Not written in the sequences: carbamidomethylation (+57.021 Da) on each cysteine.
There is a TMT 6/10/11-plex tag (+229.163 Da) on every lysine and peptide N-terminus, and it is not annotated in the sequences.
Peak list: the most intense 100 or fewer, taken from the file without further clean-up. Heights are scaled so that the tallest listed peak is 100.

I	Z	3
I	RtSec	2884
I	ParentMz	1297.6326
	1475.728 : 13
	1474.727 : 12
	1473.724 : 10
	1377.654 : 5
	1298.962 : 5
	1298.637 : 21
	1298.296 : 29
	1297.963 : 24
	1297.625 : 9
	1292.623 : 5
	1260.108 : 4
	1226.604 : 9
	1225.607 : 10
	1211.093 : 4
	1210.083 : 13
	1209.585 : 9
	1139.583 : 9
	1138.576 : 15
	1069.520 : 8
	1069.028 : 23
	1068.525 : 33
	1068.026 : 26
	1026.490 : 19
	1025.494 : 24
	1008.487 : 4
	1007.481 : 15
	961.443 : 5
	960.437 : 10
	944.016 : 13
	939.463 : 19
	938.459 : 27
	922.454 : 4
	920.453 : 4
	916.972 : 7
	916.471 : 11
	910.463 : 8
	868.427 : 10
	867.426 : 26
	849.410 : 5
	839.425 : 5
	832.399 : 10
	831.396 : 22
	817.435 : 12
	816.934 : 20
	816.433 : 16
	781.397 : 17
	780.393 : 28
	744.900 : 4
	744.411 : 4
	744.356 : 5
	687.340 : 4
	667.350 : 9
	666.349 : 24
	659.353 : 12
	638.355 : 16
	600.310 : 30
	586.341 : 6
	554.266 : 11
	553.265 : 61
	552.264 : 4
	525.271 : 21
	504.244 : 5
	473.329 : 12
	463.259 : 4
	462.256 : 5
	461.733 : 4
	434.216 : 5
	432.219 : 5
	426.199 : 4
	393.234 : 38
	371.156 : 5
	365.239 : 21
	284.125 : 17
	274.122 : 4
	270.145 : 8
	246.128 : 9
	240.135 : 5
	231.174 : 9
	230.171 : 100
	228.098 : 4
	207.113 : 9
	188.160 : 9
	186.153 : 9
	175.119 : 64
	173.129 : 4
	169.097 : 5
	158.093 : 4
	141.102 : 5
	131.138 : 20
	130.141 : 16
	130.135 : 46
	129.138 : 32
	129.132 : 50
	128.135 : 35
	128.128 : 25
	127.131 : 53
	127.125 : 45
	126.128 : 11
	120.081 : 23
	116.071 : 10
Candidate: YCINSASLSFTPADSSEAEGSGIKESGSPAAADR (0.99)
Share of listed intensity explained: 92%; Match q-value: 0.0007
Explained peaks:
120.081,immonium F
126.128,reporter ion
127.125,reporter ion
127.131,reporter ion
128.128,reporter ion
128.135,reporter ion
129.132,reporter ion
129.138,reporter ion
130.135,reporter ion
130.141,reporter ion
131.138,reporter ion
141.102,int. PA-CO
158.093,y1-NH3
169.097,int. PA
175.119,y1
230.171,whole tag
231.174,whole tag iso1
240.135,int. PAA
246.128,int. CI-CO
270.145,int. TPA
274.122,int. CI
284.125,int. PAD
365.239,a1
371.156,int. PADS
393.234,b1
426.199,int. PAAAD
432.219,y4
525.271,a2
553.265,b2
554.266,b2 iso1
600.310,y6
638.355,a3
659.353,y11 2+
666.349,b3
667.350,b3 iso1
687.340,y7
744.411,y13 2+
780.393,b4
781.397,b4 iso1
816.433,y15 2+
816.934,y15 2+ iso1
817.435,y15 2+ iso2
831.396,y9
832.399,y9 iso1
839.425,a5
849.410,b5-H2O
867.426,b5
868.427,b5 iso1
910.463,a6
916.471,y17 2+
916.972,y17 2+ iso1
920.453,b6-H2O
938.459,b6
939.463,b6 iso1
960.437,y10
961.443,y10 iso1
1007.481,b7-H2O
1008.487,b7-H2O iso1
1025.494,b7
1026.490,b7 iso1
1068.026,y20 2+
1068.525,y20 2+ iso1
1069.028,y20 2+ iso2
1069.520,y20 2+ iso3
1138.576,b8
1139.583,b8 iso1
1209.585,y23 2+
1210.083,y23 2+ iso1
1225.607,b9
1226.604,b9 iso1
1260.108,y24 2+
1297.625,precursor 3+
1297.963,precursor 3+ iso1
1298.296,precursor 3+ iso2
1298.637,precursor 3+ iso3
1473.724,b11
1474.727,b11 iso1
1475.728,b11 iso2

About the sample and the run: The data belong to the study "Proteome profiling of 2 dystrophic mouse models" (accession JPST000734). Sample: Mus musculus. Recorded for this sample: strain: C57BL/6 background; material: tibialis anterior muscle; health: mixed: healthy and Duchenne muscular dystrophy models; time: 16 weeks of age; multiplexed genotypes: wild type, mdx, mdx52 (3 mice each); fraction: IEF fraction 29. The protein sample was treated with trypsin for digestion. Recorded with HCD fragmentation (instrument: Q Exactive).